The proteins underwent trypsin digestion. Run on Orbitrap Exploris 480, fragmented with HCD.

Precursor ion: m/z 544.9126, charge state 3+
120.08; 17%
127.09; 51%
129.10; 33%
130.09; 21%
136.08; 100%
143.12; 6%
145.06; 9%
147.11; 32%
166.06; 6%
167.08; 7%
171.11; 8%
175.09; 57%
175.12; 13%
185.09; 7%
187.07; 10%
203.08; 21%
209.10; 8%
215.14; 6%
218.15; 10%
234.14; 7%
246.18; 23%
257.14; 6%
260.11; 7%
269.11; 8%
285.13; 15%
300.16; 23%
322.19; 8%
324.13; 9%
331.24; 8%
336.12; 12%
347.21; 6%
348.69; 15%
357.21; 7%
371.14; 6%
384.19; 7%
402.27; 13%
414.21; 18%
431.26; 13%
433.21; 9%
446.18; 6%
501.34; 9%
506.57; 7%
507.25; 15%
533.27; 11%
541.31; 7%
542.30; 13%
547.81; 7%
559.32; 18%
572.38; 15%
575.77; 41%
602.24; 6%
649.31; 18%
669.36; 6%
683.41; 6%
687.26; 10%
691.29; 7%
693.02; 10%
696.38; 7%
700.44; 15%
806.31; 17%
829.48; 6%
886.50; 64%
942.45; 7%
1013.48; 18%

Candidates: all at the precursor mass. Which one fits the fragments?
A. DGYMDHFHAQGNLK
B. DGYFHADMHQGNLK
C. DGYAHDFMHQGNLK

Choice B (DGYFHADMHQGNLK).

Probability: 0.99
Peak annotations: 120.08 [F immonium], 129.10 [y_1-H2O+], 130.09 [y_1-NH3+], 136.08 [Y immonium], 145.06 [a_2+], 147.11 [y_1+], 187.07 [internal-AD], 209.10 [internal-HA], 257.14 [internal-FH-CO], 269.11 [internal-MH], 285.13 [internal-FH], 324.13 [internal-HAD], 336.12 [b_3+], 348.69 [y_6++], 357.21 [y_3-NH3+], 414.21 [y_7++], 431.26 [y_4+], 433.21 [y_11+++], 506.57 [y_13+++], 507.25 [y_9++], 542.30 [y_5-NH3+], 559.32 [y_5+], 575.77 [y_10++], 602.24 [b_5-H2O+], 649.31 [y_11++], 687.26 [b_12++], 691.29 [b_6+], 696.38 [y_6+], 806.31 [b_7+], 942.45 [y_8+], 1013.48 [y_9+]
Likely also present: AMGEQAVALAK (2+), giving 203.08 [b_2+], 218.15 [y_2+], 260.11 [b_3+], 331.24 [y_3+], 402.27 [y_4+], 501.34 [y_5+], 572.38 [y_6+], 700.44 [y_7+], 829.48 [y_8+], 886.50 [y_9+]